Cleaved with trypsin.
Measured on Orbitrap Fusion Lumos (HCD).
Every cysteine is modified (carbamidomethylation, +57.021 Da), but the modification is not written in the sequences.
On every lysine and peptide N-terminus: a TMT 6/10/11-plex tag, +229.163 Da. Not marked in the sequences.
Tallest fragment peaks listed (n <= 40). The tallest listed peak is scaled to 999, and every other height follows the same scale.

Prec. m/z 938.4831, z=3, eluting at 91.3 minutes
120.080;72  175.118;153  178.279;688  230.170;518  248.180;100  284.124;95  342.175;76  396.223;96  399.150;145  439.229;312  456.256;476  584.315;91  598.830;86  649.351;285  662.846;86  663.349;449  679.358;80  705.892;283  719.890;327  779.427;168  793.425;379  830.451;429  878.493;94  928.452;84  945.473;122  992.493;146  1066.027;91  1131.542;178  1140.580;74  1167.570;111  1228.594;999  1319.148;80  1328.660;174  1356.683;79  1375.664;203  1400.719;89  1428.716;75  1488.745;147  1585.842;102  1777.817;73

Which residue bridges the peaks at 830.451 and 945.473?
Taking the difference yields 115.022, in agreement with aspartate (D), residue mass 115.027.

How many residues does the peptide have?
Residues: 20.

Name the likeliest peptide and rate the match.
SFSQKCELFPGEDFVQPPSR
Chance of being right: 99%

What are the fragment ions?
ion	m/z
immonium F	120.080
y1	175.118
cleaved tag	230.170
int(PGE)	284.124
y3-NH3	342.175
int(PGED)	399.150
y4-NH3	439.229
y4	456.256
y5	584.315
b6^2	598.830
b7^2	663.349
b4	679.358
b8^2	719.890
b9^2	793.425
y7	830.451
y8-NH3	928.452
y8	945.473
b13^2	992.493
b14^2	1066.027
y10	1131.542
y11	1228.594
y12	1375.664
y13	1488.745
b9	1585.842
y15	1777.817

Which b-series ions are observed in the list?
b4, b6, b7, b8, b9, b13 and b14.

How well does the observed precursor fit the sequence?
Expected m/z 938.4826; deviation +0.5 ppm.

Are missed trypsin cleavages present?
1 skipped, after K5.